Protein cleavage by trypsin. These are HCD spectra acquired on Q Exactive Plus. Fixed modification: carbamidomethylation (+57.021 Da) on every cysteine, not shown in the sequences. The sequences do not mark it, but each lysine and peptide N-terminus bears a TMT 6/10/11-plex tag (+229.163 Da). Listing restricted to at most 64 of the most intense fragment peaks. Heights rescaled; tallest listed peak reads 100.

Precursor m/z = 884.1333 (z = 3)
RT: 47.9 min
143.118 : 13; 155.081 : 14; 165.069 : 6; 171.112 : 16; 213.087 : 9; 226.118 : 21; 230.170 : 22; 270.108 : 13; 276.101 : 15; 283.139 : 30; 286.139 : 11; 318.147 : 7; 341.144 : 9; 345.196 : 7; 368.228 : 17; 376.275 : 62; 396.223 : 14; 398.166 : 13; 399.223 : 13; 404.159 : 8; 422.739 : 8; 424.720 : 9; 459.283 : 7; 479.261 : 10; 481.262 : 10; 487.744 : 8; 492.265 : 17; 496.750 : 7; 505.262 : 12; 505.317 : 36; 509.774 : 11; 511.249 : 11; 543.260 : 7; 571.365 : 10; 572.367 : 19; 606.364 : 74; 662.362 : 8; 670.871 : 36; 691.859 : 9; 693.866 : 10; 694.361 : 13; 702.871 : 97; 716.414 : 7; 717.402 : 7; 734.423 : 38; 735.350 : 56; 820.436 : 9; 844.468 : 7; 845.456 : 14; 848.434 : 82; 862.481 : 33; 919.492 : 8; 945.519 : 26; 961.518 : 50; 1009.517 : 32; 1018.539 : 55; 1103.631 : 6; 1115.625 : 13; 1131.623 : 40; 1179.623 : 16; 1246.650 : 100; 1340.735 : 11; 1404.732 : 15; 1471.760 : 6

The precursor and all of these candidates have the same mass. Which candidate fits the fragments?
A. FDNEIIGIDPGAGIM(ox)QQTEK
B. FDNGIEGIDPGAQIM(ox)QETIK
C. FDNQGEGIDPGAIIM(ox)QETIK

Answer: A, FDNEIIGIDPGAGIM(ox)QQTEK.

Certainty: near certain
Marked peaks:
int(IG-CO): 143.118
int(PG): 155.081
int(IG): 171.112
int(DP): 213.087
int(PGA): 226.118
cleaved tag: 230.170
int(DPG): 270.108
int(M(ox)Q): 276.101
int(PGAG): 283.139
int(GID): 286.139
int(GIM(ox)): 318.147
int(DPGA): 341.144
y1: 376.275
int(PGAGI): 396.223
int(IGID): 399.223
int(M(ox)QQ): 404.159
y5-H2O++: 422.739
b2: 492.265
y6-NH3++: 496.750
y6++: 505.262
y2: 505.317
int(PGAGIM(ox)): 543.260
y3: 606.364
y11-CH4SO++: 670.871
y11-H2O++: 693.866
y11-NH3++: 694.361
y11++: 702.871
y4-H2O: 716.414
y4-NH3: 717.402
y4: 734.423
b4: 735.350
a5: 820.436
y5-H2O: 844.468
y5-NH3: 845.456
b5: 848.434
y5: 862.481
y6-CH4SO: 945.519
b6: 961.518
y6: 1009.517
b7: 1018.539
a8: 1103.631
y8-CH4SO: 1115.625
b8: 1131.623
y8: 1179.623
b9: 1246.650
y11-CH4SO: 1340.735
y11: 1404.732
b12: 1471.760